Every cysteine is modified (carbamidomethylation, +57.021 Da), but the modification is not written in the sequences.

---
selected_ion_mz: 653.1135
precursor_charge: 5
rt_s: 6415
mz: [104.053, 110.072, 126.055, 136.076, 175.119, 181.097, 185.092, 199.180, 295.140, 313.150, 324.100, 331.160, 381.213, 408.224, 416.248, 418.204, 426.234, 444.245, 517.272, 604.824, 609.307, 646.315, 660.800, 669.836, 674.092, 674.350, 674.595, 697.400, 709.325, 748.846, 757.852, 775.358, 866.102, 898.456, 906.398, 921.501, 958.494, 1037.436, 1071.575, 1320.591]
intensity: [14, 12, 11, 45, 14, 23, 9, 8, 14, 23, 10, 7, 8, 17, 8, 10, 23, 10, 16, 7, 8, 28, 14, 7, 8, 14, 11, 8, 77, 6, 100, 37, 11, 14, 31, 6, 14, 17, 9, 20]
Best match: YCGSTPPQGVHSSANSLYFHLYSEYIKR - 90%
PTMs: only the fixed ones
Chemical formula: C147H213N39O44S
Error: -1.2 ppm
Share of listed intensity explained: 20%
Order not shown by the fragments: Y1-C2, G3-T5, P7-F19, Y22-K27
Fragment assignments: imm H = 110.072, imm Y = 136.076, y1 = 175.119, b2 = 324.100, y9^2 = 604.824, y10-NH3^2 = 669.836, y22^3 = 866.102, y23^3 = 898.456, y7 = 958.494, y8 = 1071.575
Probable second peptide in the scan: GATTLPPPSVMMEEVNER (3+, m/z 653.32): b4 = 331.160, y3 = 418.204, b5 = 444.245, y4 = 517.272, y5 = 646.315, y6 = 775.358, y7 = 906.398, b10 = 921.501, y8 = 1037.436, y11 = 1320.591

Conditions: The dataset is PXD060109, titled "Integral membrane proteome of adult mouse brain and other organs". Sample organism: Mus musculus. Experimental condition: genotype: wild type; material: kidney; extract: integral membrane fraction (carbonate-extracted); time: adult. Enzymatic digestion was performed using trypsin.